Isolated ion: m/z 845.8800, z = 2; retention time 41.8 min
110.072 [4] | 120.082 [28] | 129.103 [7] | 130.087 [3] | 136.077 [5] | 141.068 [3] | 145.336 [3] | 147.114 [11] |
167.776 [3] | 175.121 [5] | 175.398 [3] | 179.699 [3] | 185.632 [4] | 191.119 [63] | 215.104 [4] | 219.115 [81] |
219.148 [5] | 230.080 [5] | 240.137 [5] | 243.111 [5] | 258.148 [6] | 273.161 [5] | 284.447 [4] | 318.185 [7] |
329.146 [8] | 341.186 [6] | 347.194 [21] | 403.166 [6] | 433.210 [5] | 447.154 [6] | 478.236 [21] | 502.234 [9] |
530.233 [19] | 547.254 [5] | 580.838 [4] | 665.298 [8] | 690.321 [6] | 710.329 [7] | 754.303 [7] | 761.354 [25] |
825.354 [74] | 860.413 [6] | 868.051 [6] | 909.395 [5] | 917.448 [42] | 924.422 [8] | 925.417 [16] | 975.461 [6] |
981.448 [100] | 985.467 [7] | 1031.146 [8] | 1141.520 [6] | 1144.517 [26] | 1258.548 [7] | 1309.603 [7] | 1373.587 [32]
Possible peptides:
  AFVDNYGVAM(ox)EMAEK (very strong)
Mods: oxidation on M10
Calculated monoisotopic mass: 1689.7378 Da
Error: +4.5 ppm
Matched intensity: 79%
Bonds covered: 10 of 14
From protein: Breakpoint cluster region protein (BCR, P11274)
Order not shown by the fragments: A1-F2, A9-E11, A13-E14
Peak labels: 147.114 y1, 347.194 y3, 478.236 y4, 825.354 y7, 924.422 y8, 981.448 y9, 1144.517 y10, 1258.548 y11, 1373.587 y12, 219.115 b2, 318.185 b3, 433.210 b4, 547.254 b5, 710.329 b6, 129.103 y1-H2O, 130.087 y1-NH3, 258.148 y2-H2O, 690.321 y6-CH4SO, 761.354 y7-CH4SO, 917.448 y9-CH4SO, 530.233 b5-NH3, 191.119 a2, 215.104 internal VD, 230.080 internal DN, 329.146 internal VDN, 120.082 imm(F), 136.077 imm(Y)

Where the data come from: Sample organism: Homo sapiens. enzyme=trypsin. The peptide ions were fragmented by HCD.